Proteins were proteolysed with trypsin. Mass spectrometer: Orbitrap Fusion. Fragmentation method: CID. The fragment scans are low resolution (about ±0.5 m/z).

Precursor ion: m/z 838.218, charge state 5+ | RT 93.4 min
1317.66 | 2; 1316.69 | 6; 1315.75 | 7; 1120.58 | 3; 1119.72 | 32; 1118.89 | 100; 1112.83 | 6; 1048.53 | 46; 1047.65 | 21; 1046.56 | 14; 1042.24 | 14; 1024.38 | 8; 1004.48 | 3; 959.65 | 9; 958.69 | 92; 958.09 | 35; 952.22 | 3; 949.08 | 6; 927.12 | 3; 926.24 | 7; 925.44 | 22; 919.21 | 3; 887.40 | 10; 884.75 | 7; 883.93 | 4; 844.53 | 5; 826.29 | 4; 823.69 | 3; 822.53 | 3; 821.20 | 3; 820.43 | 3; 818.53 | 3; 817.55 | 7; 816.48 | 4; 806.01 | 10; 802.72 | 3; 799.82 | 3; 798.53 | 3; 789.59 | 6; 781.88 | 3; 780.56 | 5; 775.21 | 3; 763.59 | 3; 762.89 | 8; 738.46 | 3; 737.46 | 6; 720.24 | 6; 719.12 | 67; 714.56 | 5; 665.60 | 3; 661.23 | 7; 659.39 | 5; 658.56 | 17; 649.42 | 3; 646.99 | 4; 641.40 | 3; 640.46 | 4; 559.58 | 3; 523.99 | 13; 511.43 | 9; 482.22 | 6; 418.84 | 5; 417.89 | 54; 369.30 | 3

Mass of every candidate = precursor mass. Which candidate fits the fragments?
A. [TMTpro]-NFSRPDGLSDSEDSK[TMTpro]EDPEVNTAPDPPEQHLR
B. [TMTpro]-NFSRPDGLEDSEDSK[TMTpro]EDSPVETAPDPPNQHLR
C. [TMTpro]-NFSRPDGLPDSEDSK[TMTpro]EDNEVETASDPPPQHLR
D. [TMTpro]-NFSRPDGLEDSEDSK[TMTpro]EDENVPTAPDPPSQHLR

Pick D, [TMTpro]-NFSRPDGLEDSEDSK[TMTpro]EDENVPTAPDPPSQHLR. b and y ion matches: 3 for A, 12 for B, 11 for C and 25 for D.

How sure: 99%
Identified fragments: y5 (640.46), y6 (737.46), y7 2+ (417.89), y9 (1046.56), y9 2+ (523.99), y12 (1315.75), y12 2+ (658.56), b6 2+ (511.43), b16 3+ (806.01), b19 3+ (925.44), b20 3+ (958.09), b22 3+ (1024.38), b25 3+ (1118.89), y7-H2O (816.48), y16 2+ or b18 3+ (887.40), b23-H2O 3+ or b23-NH3 3+ (1042.24), y6 isotope (738.46), y12 isotope (1316.69)